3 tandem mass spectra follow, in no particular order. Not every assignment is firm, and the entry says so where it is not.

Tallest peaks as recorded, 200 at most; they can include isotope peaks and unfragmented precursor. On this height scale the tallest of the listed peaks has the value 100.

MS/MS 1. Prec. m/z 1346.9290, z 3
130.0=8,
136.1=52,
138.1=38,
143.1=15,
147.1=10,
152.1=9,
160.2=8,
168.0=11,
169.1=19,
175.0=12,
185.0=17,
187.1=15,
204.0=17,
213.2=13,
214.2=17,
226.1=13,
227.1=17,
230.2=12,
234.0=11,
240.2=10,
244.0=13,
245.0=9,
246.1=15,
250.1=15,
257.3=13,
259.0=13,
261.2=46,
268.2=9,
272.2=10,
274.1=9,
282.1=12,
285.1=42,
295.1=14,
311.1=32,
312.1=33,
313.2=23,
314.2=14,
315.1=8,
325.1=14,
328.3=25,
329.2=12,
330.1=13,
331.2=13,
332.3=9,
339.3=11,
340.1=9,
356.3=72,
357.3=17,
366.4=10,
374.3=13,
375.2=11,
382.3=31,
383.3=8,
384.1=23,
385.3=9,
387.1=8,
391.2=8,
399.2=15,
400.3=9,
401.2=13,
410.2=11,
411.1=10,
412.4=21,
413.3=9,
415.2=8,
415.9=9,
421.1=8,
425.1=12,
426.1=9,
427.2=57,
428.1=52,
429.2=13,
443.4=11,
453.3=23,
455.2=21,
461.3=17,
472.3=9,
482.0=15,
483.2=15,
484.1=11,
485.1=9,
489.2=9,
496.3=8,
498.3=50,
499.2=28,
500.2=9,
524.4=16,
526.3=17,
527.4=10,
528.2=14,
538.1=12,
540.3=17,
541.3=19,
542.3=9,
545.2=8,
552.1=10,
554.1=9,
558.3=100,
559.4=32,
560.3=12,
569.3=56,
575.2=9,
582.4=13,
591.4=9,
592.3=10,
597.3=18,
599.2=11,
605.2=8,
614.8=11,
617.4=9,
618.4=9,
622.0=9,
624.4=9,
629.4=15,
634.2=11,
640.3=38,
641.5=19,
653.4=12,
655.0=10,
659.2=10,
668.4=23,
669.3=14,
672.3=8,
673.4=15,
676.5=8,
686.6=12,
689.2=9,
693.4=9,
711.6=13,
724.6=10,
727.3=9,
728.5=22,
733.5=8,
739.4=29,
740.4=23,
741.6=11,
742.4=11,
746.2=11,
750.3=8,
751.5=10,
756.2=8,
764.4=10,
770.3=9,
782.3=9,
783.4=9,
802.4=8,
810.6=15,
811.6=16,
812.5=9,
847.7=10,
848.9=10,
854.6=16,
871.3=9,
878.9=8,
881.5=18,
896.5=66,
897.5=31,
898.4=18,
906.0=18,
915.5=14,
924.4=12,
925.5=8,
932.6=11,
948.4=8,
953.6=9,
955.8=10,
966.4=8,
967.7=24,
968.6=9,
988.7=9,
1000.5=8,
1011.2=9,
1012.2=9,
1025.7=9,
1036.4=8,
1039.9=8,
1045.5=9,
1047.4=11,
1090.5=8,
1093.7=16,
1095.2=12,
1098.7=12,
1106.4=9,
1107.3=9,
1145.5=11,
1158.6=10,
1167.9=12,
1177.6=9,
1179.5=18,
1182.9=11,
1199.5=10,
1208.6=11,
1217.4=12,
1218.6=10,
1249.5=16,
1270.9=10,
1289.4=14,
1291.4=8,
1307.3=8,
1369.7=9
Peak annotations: nothing assigned
Rank 1: unassigned
Neutral mass: 4037.765 Da

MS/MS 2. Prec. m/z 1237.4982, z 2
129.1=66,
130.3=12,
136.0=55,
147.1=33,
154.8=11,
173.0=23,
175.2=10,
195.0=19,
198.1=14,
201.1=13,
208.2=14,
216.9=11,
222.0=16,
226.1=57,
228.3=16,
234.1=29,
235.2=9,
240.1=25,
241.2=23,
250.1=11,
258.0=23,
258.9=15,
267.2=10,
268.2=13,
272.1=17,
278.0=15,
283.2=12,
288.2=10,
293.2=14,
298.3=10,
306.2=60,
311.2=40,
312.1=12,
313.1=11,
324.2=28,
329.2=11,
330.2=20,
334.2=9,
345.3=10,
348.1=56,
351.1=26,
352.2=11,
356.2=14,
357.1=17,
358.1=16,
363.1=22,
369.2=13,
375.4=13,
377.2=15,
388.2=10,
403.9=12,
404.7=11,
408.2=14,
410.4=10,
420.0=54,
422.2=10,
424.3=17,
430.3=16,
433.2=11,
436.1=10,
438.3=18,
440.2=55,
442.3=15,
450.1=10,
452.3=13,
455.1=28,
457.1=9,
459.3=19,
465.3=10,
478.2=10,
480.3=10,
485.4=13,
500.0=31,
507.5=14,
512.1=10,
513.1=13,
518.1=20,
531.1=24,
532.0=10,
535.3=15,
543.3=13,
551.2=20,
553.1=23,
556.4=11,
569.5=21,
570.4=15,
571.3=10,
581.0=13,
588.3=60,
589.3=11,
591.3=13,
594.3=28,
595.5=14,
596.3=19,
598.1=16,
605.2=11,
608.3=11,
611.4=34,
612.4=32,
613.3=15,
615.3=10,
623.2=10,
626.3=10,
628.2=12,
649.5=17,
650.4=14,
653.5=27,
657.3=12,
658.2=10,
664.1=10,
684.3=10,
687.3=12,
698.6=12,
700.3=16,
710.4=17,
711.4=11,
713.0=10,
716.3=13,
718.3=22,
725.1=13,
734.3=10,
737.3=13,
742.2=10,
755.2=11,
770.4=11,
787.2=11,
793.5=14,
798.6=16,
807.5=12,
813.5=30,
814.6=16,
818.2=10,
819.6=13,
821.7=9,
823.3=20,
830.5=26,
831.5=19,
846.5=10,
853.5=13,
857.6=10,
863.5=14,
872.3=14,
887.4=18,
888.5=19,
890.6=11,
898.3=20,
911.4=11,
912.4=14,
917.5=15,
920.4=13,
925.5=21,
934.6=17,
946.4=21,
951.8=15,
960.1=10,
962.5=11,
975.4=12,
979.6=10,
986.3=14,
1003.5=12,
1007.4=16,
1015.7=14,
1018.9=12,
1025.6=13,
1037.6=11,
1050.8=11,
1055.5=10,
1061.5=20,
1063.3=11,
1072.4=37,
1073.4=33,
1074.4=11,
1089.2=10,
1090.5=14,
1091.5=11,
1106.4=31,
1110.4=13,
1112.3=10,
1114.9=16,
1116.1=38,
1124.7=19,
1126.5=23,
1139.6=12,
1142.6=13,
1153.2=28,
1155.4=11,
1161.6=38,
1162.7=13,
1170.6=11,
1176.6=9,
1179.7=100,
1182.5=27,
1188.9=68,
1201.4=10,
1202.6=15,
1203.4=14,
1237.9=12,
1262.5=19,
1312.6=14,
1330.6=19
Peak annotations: 147.1 is y1 +K | 234.1 is y2 +S | 363.1 is y3 +E | 588.3 is y5 +PQ | 946.4 is y8 +DRS | 1170.6 is y10 +GS[+79.9663] | 258.0 is b2 +EK | 329.2 is b3 +A | 716.3 is b6 +EEE | 917.5 is b9 +GGS | 129.1 is y1-H2O | 1330.6 is y12-H3PO4 | 240.1 is b2-H2O | 311.2 is b3-H2O | 440.2 is b4-H2O | 1072.4 is y10-H3PO4 or b20-H3PO4^2 | 1188.9 is precursor-H3PO4^2 | 589.3 is y5 M+1
Rank 1: EKAEEEGGSEEEGS[+79.9663]DRSPQESK
Confidence: 60%
Lower-ranked matches: EKAEEEGGSEEEGSDRS[+79.9663]PQESK (30%); EKAEEEGGS[+79.9663]EEEGSDRSPQESK (10%)
The site of the modification is ambiguous.
Neutral mass: 2472.982 Da

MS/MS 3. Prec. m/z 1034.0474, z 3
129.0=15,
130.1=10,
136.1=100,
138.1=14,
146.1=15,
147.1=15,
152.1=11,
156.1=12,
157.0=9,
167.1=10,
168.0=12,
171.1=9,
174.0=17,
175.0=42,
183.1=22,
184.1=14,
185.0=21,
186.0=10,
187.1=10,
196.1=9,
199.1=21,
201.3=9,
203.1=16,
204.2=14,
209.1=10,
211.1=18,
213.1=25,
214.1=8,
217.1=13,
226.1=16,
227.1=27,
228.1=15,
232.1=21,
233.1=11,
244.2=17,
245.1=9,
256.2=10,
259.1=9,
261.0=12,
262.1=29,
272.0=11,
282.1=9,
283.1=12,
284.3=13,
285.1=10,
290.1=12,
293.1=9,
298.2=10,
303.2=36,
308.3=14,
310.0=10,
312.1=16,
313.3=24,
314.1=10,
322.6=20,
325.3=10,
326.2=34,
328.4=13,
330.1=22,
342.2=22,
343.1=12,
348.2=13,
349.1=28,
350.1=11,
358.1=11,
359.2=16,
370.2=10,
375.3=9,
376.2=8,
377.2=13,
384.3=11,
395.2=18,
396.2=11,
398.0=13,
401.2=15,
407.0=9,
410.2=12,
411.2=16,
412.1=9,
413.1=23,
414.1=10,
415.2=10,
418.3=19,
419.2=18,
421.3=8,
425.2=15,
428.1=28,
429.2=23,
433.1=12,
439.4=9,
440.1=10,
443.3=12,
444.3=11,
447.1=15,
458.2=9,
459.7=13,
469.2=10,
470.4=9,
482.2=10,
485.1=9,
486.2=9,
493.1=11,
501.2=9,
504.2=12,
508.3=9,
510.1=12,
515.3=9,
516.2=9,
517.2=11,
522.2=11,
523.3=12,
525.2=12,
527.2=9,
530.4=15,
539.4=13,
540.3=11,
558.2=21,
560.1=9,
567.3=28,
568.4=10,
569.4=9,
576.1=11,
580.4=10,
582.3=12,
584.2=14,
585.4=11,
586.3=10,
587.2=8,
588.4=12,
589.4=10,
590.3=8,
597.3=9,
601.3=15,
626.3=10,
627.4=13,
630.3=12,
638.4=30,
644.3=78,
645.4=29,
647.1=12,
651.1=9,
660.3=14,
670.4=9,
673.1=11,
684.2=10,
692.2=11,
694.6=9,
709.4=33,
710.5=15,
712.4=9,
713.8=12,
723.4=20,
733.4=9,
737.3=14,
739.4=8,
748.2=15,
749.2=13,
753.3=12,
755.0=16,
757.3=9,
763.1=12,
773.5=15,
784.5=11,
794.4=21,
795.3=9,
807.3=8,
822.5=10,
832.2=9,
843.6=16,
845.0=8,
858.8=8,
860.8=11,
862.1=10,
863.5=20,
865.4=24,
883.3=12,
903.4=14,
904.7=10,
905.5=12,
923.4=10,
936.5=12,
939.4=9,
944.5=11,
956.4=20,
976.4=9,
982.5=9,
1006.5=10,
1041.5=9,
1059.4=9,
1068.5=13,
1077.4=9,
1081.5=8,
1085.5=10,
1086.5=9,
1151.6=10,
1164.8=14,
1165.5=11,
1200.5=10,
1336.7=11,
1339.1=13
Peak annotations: 175.0 is y1 +R | 232.1 is y2 +G | 303.2 is y3 +A | 418.3 is y4 +D | 644.3 is y6 +PE | 213.1 is b2 +DP | 326.2 is b3 +L | 413.1 is b4 +S | 723.4 is b6 +YF | 794.4 is b7 +A | 865.4 is b8 +A | 1200.5 is y11-H3PO4 | 395.2 is b4-H2O | 558.2 is b5-H2O | 1085.5 is b10 or y10-H3PO4 | 136.1 is immonium Y | 645.4 is y6 M+1 | 795.3 is b7 M+1
Rank 1: DPLSYFAAYGSSSSDSS[+79.9663]DENS[+79.9663]EPEDAGR
Confidence: 20%
Lower-ranked matches: DPLSYFAAYGSSSSDS[+79.9663]SDENS[+79.9663]EPEDAGR (15%); DPLSYFAAYGSSS[+79.9663]SDSSDENS[+79.9663]EPEDAGR (10%); DPLSYFAAYGSSSS[+79.9663]DSSDENS[+79.9663]EPEDAGR (10%)
The site of the modification is ambiguous.
Neutral mass: 3099.120 Da

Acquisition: Material from Mus musculus was analysed. The instrument used was Orbitrap Fusion Lumos. Fragments were measured at unit resolution, so match them within 0.5 m/z.